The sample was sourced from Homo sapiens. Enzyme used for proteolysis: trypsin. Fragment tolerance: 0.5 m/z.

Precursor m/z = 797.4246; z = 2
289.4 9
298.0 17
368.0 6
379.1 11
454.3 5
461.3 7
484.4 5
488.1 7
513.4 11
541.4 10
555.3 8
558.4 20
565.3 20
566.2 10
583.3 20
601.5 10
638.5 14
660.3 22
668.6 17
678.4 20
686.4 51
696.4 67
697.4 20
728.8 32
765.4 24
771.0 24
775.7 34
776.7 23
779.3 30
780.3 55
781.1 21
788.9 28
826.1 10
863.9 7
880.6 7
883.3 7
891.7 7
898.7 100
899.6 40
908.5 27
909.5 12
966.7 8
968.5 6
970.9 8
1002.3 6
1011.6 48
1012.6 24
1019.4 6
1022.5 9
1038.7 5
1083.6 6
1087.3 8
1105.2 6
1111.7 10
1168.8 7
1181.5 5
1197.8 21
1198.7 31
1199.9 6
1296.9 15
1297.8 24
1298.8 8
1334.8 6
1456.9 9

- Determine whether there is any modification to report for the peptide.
  Yes (carbamidomethylation on C2).

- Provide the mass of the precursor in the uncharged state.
  1592.835 Da, the result of (m/z minus 1.00728) times 2.

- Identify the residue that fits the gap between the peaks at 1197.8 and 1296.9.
  A gap of 99.1 fits valine (V), residue mass 99.1.

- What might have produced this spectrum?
  HC(+57.02)VSVIPDKPSLNK - high

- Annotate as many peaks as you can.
  461.3 = y4, 558.4 = y5, 686.4 = y6, 898.7 = y8, 1011.6 = y9, 1197.8 = y11, 1296.9 = y12, 1456.9 = y13, 728.8 = y13²⁺, 484.4 = b4, 583.3 = b5, 696.4 = b6, 908.5 = b8, 541.4 = y5-NH3, 880.6 = y8-H2O, 379.1 = b3-H2O, 565.3 = b5-H2O, 678.4 = b6-H2O, 1019.4 = b9-NH3, 555.3 = a5, 566.2 = b5-H2O 13C, 697.4 = b6 13C, 899.6 = y8 13C, 909.5 = b8 13C, 1012.6 = y9 13C

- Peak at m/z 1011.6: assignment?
  The ion y9 accounts for m/z 1011.6: the last 9 residues (IPDKPSLNK), charge 1+.

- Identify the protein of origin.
  Centriolar coiled-coil protein of 110 kDa (CCP110, O43303), residues 284 to 297.

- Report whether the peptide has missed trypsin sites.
  No missed sites.

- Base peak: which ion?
  m/z 898.7 is labelled y8, which refers to the last 8 residues (PDKPSLNK), charge 1+.